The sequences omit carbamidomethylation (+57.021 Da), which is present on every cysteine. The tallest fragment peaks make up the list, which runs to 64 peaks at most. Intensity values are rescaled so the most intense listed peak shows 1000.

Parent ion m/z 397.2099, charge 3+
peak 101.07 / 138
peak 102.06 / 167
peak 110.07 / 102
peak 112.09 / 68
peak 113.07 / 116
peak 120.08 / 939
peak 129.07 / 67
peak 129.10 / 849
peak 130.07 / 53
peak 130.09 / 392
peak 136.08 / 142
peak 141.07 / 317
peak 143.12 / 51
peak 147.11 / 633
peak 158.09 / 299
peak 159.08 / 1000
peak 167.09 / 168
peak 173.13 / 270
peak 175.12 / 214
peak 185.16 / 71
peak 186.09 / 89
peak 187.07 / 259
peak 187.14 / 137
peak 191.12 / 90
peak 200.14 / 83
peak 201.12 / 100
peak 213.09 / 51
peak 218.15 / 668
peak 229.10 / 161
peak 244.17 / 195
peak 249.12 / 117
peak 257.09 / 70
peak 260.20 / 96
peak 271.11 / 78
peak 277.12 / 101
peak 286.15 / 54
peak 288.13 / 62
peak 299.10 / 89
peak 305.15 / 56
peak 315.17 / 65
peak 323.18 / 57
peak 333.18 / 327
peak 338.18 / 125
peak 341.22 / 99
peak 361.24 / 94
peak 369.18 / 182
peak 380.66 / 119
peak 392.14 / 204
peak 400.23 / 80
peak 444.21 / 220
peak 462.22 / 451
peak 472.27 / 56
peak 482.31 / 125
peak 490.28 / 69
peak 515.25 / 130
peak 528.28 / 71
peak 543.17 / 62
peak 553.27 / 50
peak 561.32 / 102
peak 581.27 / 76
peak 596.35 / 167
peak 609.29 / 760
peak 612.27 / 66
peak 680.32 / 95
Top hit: RKDDNAETLK
Est. probability: 99%
Modified residues: none; Calculated mass: 1188.6099 Da; Intensity explained: 26%; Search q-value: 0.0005; Taxon: Chlorella vulgaris; Precursor neutral mass: 1188.608 Da
Peak annotations:
  102.06 immonium E
  112.09 immonium R-NH3
  129.10 y(1)-H2O
  130.09 y(1)-NH3
  147.11 y(1)
  249.12 b(4)-H2O++
  260.20 y(2)
  338.18 y(6)++
  361.24 y(3)
  400.23 b(3)
  444.21 y(8)-H2O++
  472.27 y(4)-H2O
  490.28 y(4)
  515.25 b(4)
  561.32 y(5)
  612.27 b(5)-NH3

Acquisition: The sample was taken from Chlorella vulgaris. Sample details: material: whole cells; treatment: spark discharge; extract: pellet; time: directly processed. The protein sample was treated with trypsin for digestion. The peptide ions were fragmented by HCD; the mass spectrometer was Q Exactive.